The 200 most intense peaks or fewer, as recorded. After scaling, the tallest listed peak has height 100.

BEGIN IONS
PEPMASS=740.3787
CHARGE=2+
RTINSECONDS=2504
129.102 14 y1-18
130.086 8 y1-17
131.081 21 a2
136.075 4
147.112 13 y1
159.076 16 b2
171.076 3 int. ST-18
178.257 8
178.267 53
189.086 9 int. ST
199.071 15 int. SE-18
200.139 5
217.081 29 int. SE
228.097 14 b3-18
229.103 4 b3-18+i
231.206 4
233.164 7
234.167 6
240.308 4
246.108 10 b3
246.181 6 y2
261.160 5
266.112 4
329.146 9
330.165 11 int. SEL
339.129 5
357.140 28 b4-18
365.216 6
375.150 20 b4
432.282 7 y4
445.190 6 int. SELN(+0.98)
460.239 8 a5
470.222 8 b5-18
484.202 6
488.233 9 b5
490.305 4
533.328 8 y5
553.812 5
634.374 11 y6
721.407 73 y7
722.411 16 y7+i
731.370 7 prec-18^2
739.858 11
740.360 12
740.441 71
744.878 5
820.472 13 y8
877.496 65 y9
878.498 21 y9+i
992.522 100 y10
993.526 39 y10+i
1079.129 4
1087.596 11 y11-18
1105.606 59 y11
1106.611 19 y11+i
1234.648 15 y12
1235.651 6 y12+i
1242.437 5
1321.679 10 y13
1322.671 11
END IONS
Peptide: SASELN(+0.98)GVSTTSVVK
Estimated probability: 0.99
Next best: -
Modified residues: deamidation on N6; Formula: C61H106N16O26; Precursor error: -2.4 ppm; Cleavages seen: 12 of 14; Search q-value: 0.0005; From protein: SH3 domain containing GRB2 like 3, endophilin A3 (SH3GL3, A0A2I3M6Q8); Location: 270-284; Precursor neutral mass: 1478.743 Da; Residues whose order the peaks leave open: S1-A2, S12-V13

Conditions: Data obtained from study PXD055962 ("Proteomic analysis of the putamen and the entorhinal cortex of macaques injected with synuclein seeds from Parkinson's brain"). Sample conditions: organism: Papio (baboon). The proteins had been digested by trypsin. Fragmentation by HCD; spectra measured on Orbitrap Fusion Lumos.